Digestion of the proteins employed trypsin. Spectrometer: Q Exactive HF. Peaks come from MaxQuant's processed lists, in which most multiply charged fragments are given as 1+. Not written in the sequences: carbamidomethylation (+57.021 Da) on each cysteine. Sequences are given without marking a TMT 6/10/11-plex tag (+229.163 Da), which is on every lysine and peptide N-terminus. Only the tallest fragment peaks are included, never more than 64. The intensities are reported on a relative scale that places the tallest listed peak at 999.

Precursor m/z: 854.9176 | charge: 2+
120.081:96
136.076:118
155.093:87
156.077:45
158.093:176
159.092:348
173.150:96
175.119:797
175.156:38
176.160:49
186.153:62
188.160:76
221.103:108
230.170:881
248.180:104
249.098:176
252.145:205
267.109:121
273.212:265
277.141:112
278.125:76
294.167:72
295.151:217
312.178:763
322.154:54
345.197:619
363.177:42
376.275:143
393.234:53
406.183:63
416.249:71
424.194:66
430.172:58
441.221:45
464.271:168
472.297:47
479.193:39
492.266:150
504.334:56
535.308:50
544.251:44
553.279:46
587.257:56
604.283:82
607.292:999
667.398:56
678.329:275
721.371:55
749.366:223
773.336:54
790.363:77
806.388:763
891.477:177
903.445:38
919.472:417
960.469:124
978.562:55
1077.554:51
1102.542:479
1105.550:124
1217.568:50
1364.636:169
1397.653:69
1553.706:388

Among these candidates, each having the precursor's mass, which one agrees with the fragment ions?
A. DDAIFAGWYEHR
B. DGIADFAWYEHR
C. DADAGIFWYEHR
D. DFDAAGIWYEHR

D

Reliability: 99%
Explained peaks: [(120.081, "F immonium"), (136.076, "Y immonium"), (158.093, "y1-NH3"), (159.092, "W immonium"), (175.119, "y1"), (230.170, "intact tag"), (249.098, "internal-EH-H2O"), (267.109, "internal-EH"), (294.167, "y2-H2O"), (295.151, "y2-NH3"), (312.178, "y2"), (345.197, "b1"), (424.194, "y3-NH3"), (430.172, "internal-YEH"), (441.221, "y3"), (464.271, "a2"), (479.193, "internal-WYE"), (492.266, "b2"), (587.257, "y4-NH3"), (604.283, "y4"), (607.292, "b3"), (678.329, "b4"), (721.371, "a5"), (749.366, "b5"), (773.336, "y5-NH3"), (790.363, "y5"), (806.388, "b6"), (891.477, "a7"), (903.445, "y6"), (919.472, "b7"), (960.469, "y7"), (1077.554, "a8"), (1102.542, "y9"), (1105.550, "b8"), (1217.568, "y10"), (1364.636, "y11"), (1397.653, "b10")]